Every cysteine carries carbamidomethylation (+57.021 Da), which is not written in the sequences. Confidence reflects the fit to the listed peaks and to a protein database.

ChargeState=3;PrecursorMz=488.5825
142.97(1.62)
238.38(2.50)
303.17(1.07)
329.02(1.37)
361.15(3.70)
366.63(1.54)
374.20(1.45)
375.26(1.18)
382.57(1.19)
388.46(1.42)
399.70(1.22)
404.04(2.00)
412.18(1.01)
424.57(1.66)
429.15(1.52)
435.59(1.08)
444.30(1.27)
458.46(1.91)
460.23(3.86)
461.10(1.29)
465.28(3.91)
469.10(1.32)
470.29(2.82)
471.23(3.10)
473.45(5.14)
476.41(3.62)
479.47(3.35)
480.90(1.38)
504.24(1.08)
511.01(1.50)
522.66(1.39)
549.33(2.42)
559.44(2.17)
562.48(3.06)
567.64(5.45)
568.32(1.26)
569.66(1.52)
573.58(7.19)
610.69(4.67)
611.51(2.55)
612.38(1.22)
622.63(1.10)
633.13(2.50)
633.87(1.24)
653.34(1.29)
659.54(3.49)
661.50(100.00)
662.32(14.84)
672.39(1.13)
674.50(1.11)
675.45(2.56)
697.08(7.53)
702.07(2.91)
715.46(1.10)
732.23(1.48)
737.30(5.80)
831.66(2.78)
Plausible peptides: {"AAGEKSCNCLLLK": "98%"}
Modified residues: only the fixed ones
Bond coverage: 4 of 12
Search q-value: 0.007
Neutral mass: 1462.726 Da
Residues whose order the peaks leave open: E4-L12
Ions assigned:
  633.13 y10++
  659.54 b12++
  661.50 y11++
  697.08 y12++

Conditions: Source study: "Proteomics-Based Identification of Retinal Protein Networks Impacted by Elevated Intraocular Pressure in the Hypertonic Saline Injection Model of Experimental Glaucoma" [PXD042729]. The sample comes from Rattus norvegicus. The sample: strain: Brown Norway; material: retina; health: ocular hypertension; treatment: hypertonic saline episcleral vein injection; time: 3 weeks after ocular hypertension. The digestion used trypsin. Instrument for these spectra: LTQ Orbitrap Velos. Fragment tolerance: 0.5 m/z.